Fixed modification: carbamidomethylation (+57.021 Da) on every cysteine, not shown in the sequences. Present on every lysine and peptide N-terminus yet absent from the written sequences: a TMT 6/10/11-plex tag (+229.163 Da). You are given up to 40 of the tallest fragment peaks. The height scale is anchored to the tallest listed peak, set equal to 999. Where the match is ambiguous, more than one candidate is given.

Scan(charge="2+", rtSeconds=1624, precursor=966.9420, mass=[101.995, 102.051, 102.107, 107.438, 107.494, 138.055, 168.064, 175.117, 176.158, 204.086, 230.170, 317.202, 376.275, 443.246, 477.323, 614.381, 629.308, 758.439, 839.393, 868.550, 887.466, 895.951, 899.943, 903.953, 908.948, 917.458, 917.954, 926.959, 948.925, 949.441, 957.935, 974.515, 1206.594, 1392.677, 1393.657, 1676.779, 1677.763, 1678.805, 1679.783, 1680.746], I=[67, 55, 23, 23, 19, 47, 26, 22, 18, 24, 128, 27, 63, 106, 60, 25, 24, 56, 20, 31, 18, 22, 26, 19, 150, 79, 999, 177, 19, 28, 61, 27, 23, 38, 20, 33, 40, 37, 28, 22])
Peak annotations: 376.275 = y1 +K, 477.323 = y2 +T, 614.381 = y3 +H, 758.439 = y5 +GS, 887.466 = y6 +E, 974.515 = y7 +S, 1206.594 = y9 +MT, 1392.677 = y11 +GE, 317.202 = b1 +S, 443.246 = b3-H3PO4, 629.308 = b5-H3PO4, 917.954 = p-H3PO4++, 957.935 = p-H2O++, 230.170 = whole tag
Possible peptides: {"SGS(+79.97)GEMTSEGSHTK": 0.95}
Molecular formula: C69[13C]8H128N19[15N]2O32PS
Theoretical neutral mass: 1931.8702 Da
Intensity explained: 61%
Protein's organism: Mus musculus

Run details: Sample: Mus musculus. Sample details: material: liver; extract: phosphopeptides (IMAC enrichment). The sample was digested using trypsin. Fragmentation was carried out by HCD, with Q Exactive Plus as the instrument.